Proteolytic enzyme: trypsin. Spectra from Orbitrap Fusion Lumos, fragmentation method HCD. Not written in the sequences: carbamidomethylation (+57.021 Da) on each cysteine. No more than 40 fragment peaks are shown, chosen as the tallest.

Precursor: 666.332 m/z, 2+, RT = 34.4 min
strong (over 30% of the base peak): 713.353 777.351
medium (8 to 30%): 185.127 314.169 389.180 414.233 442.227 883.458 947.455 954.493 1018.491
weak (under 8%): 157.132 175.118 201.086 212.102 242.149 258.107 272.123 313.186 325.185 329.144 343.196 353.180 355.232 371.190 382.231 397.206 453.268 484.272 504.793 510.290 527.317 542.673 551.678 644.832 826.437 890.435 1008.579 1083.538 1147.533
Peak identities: y1 (175.118) | y6 (777.351) | y6^2 (389.180) | y7 (890.435) | y8 (947.455) | y9 (1018.491) | y10 (1147.533) | b2 (185.127) | b3 (314.169) | b5 (442.227) | y6-64 (713.353) | y7-64 (826.437) | y8-64 (883.458) | y9-64 (954.493) | y10-64 (1083.538) | a2 (157.132) | a5 (414.233) | int AE (201.086) | int AGI (242.149) | int EAG (258.107) | int AEA (272.123) | int AEAG (329.144) | int EAGI (371.190)
Candidates, best first:
1) LAEAGIPTQM(+15.99)ER (prob. 99%)
Calculated monoisotopic mass: 1330.6551 Da
Matched intensity: 82%
Bond coverage: 6 of 11
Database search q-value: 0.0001
Neutral mass: 1330.649 Da
Order taken from the database: L1-A2, P7-E11